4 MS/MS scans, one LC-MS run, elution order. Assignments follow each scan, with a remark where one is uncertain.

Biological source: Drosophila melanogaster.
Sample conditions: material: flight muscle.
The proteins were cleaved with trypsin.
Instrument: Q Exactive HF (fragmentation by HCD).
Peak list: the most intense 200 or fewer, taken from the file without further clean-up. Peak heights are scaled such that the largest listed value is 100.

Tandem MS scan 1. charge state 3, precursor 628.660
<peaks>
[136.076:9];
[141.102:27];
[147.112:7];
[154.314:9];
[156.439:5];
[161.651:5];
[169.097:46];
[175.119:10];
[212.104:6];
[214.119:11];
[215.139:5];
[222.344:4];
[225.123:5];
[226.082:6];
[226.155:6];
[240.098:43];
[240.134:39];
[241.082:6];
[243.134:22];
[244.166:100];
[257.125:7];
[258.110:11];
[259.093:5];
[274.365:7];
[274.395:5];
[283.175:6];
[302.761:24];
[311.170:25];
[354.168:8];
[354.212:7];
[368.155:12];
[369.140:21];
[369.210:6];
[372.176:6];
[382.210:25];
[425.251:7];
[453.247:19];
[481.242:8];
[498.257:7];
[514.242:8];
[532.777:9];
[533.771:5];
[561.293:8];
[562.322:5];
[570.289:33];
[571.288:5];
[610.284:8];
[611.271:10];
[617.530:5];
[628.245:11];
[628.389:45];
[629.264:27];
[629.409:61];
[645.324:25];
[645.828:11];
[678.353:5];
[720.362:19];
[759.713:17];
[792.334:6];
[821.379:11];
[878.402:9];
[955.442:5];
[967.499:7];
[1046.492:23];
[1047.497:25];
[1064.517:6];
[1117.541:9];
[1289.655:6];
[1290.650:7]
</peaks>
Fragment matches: y1 +K (147.112) | y2 +P (244.166) | y5 +PND (570.289) | y8 +PK[+57.0215]D (967.499) | y9 +P (1064.517) | y9²⁺ (532.777) | y10²⁺ +G (561.293) | y12 +PA (1289.655) | y12²⁺ (645.324) | b3 +AAP (240.134) | b4 +A (311.170) | b5 +A (382.210) | b6 +A (453.247) | y2-H2O (226.155) | y9-NH3 (1047.497) | a4 (283.175) | a5 (354.212) | a6 (425.251) | int. AAA (214.119) | y5 13C (571.288) | y12²⁺ 13C (645.828) | y12 13C (1290.650)
Likeliest peptide: AAPAAAAAPAGPPK[+57.0215]DPNDPK 0.70

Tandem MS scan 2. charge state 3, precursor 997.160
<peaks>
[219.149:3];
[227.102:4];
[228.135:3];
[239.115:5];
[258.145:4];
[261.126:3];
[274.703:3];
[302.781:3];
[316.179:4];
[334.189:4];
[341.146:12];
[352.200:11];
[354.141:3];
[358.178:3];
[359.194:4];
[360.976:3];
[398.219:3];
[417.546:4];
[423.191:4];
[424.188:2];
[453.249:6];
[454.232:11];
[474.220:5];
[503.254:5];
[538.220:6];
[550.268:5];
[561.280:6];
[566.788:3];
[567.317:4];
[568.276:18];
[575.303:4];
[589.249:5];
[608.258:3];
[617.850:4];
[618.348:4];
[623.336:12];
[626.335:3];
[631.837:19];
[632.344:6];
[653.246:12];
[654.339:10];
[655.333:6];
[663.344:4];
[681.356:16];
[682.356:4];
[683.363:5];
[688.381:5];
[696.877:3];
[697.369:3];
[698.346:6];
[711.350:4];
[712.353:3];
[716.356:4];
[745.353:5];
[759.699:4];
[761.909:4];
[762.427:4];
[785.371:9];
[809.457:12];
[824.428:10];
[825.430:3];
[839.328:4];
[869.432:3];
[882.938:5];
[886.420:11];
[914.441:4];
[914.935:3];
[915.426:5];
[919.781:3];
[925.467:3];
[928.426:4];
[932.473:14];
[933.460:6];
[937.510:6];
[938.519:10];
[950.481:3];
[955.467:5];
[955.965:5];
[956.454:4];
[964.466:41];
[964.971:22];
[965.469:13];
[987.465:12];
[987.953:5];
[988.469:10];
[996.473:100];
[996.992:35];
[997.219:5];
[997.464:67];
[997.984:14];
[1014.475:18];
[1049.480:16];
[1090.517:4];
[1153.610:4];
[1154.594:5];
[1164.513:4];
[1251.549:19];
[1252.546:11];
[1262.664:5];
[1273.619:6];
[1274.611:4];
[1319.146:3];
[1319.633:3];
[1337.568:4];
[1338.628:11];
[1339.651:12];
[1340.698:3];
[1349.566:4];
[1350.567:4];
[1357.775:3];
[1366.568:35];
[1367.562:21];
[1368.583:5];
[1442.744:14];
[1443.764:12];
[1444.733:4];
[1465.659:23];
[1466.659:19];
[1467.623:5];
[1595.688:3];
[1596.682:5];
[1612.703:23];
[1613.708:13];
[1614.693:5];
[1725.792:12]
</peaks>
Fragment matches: y3 +NHK (398.219) | y4 +Y (561.280) | y5 +H (698.346) | y6 +S (785.371) | y7 +T (886.420) | y8 +Y (1049.480) | y9 +D (1164.513) | y10 +S (1251.549) | y11 +D (1366.568) | y12 +V (1465.659) | y13 +F (1612.703) | y14 +L (1725.792) | b3 +LTH (352.200) | b4 +T (453.249) | b5 +D (568.276) | b6 +L (681.356) | b7 +K (809.457) | b10²⁺ +PEN (575.303) | b11 +I (1262.664) | b11²⁺ (631.837) | b12²⁺ +L (688.381) | b13²⁺ +F (761.909) | y11-NH3 (1349.566) | y13-NH3 (1595.688) | b3-H2O (334.189) | b5-H2O (550.268) | b6-H2O (663.344) | b10-NH3²⁺ (566.788) | b11-NH3²⁺ (623.336) | b12-H2O (1357.775) | int. PE (227.102) | int. NI (228.135) | int. TH (239.115) | int. PEN (341.146) | int. HTD (354.141) | int. PENI (454.232) | int. PENIL (567.317) | b11²⁺ 13C (632.344) | b6 13C (682.356) | b6 13C2 (683.363) | y10 13C (1252.546) | y11-NH3 13C (1350.567) | y11 13C (1367.562) | y12 13C (1466.659) | y13-NH3 13C (1596.682) | y13 13C (1613.708)
Likeliest peptide: LTHTDLKPENILFVDSDYTSHYNHK with an M+2 precursor 0.99
Calculated monoisotopic mass: 2986.4461 Da
Matched intensity: 39%
Bonds covered: 18 of 24
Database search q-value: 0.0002

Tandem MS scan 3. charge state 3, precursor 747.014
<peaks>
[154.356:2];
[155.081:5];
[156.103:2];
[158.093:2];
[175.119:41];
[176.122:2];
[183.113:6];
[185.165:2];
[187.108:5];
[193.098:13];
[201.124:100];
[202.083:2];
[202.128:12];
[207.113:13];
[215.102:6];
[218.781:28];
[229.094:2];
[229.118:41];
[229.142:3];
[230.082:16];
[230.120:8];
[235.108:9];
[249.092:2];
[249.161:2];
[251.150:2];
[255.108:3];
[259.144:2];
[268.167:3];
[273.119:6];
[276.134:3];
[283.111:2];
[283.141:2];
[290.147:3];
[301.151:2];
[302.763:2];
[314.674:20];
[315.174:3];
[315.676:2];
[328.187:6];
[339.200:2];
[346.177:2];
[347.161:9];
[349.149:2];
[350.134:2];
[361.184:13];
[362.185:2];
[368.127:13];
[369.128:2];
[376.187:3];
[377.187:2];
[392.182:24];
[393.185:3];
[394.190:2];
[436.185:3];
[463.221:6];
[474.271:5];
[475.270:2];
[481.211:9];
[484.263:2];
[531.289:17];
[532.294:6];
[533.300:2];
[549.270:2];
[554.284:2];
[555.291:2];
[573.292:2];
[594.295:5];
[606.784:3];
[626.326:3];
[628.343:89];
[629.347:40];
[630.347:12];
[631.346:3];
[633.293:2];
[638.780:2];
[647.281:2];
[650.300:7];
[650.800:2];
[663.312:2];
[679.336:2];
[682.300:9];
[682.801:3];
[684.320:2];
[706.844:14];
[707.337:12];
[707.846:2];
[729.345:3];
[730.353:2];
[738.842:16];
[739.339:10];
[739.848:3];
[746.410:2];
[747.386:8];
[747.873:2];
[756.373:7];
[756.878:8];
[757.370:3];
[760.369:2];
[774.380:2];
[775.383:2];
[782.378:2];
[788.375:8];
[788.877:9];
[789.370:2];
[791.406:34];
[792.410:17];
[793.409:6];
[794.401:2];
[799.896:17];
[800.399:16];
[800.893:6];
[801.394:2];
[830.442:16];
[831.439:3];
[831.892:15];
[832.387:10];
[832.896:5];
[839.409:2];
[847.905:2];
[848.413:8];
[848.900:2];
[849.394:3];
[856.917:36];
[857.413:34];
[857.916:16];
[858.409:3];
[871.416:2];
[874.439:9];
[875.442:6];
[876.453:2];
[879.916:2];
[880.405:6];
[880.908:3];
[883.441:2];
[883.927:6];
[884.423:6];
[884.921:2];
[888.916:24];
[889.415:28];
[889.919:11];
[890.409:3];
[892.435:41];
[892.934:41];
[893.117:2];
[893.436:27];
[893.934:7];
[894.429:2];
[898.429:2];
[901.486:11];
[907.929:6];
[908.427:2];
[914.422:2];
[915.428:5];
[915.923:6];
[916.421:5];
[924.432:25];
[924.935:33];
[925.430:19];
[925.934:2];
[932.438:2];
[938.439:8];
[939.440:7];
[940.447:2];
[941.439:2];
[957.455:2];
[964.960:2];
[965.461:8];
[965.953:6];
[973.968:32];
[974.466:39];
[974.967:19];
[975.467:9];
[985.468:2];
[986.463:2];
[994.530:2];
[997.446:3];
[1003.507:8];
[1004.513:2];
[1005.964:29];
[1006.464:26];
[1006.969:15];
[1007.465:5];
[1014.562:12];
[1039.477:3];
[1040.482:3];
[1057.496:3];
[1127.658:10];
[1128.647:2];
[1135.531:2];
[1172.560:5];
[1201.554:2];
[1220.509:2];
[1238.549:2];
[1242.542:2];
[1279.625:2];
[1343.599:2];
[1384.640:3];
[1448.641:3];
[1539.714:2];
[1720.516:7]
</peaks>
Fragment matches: -
Likeliest peptide: none found

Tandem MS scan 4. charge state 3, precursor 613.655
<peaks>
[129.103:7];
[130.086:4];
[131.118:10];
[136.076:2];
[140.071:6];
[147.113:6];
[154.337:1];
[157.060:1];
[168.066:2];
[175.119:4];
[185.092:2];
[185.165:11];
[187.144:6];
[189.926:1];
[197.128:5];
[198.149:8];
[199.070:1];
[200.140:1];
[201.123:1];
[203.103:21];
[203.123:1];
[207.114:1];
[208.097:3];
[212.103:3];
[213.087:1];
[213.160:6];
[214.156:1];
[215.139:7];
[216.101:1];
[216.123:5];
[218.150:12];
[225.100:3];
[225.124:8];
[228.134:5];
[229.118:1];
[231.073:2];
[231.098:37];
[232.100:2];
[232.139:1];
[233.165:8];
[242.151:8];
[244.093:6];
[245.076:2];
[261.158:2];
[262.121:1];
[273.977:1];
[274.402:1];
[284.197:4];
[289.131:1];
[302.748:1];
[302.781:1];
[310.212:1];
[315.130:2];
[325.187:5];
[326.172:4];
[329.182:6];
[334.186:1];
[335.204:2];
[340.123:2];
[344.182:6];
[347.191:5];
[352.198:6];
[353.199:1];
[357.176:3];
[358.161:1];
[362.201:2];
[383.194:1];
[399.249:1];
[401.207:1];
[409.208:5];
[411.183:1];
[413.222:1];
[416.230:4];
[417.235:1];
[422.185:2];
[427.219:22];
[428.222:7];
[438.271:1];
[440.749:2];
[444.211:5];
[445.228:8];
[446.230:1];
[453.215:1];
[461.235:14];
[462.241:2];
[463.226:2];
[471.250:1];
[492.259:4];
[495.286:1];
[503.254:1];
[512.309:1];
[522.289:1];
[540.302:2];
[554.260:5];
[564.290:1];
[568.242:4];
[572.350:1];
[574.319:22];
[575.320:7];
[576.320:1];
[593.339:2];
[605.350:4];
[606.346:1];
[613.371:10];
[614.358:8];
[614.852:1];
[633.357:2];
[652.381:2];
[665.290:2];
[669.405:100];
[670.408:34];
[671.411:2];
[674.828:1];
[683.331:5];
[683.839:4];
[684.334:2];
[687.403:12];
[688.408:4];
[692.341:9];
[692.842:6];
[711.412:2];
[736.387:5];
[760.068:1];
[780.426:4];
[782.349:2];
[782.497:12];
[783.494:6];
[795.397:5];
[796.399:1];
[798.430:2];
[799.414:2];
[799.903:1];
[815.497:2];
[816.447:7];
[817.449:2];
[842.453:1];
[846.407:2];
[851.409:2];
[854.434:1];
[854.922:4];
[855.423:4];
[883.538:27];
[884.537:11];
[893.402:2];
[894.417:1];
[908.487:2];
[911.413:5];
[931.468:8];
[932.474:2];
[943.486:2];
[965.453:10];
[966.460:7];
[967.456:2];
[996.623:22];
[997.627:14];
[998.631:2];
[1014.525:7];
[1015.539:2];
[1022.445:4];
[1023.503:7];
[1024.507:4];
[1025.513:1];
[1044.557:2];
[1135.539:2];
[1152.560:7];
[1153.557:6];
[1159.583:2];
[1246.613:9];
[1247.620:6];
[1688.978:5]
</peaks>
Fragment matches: y1 +K (147.113) | y2 +A (218.150) | y3 +E (347.191) | y4 +N (461.235) | y5 +L (574.319) | y6 +L (687.403) | y7 +E (816.447) | y8 +D (931.468) | y9 +L (1044.557) | y10 +D (1159.583) | y11 +S (1246.613) | y12²⁺ +H (692.341) | y14²⁺ +TL (799.414) | b2 +LQ (242.151) | b5 +TLH (593.339) | b7 +SD (795.397) | b8 +L (908.487) | b9 +D (1023.503) | b10 +E (1152.560) | y1-H2O (129.103) | y1-NH3 (130.086) | y2-H2O (200.140) | y2-NH3 (201.123) | y3-H2O (329.182) | y4-NH3 (444.211) | y6-H2O²⁺ (335.204) | y7-H2O (798.430) | y12-H2O²⁺ (683.331) | y15-H2O²⁺ (854.434) | y15-NH3²⁺ (854.922) | b2-NH3 (225.124) | b3-H2O (325.187) | b3-NH3 (326.172) | b4-H2O (438.271) | b9-H2O²⁺ (503.254) | b10-NH3 (1135.539) | a2 (214.156) | int. TL-CO (187.144) | int. TL-H2O (197.128) | int. TL (215.139) | int. HS (225.100) | int. LN (228.134) | int. DL (229.118) | int. NE (244.093) | int. DE (245.076) | int. NEA (315.130) | int. TLH-H2O (334.186) | int. HSD (340.123) | int. TLH (352.198) | int. LNE (357.176) | int. LDE (358.161) | int. TLH 13C (353.199) | y4 13C (462.241) | y5 13C (575.320) | y5 13C2 (576.320) | y6 13C (688.408) | y12²⁺ 13C (692.842) | b7 13C (796.399) | y7 13C (817.449) | y15-NH3²⁺ 13C (855.423) | y8 13C (932.474) | b9 13C (1024.507) | b9 13C2 (1025.513) | b10 13C (1153.557) | y11 13C (1247.620)
Likeliest peptide: LQTLHSDLDELLNEAK 0.99
Calculated monoisotopic mass: 1837.9422 Da
Matched intensity: 34%
Bonds covered: 13 of 15
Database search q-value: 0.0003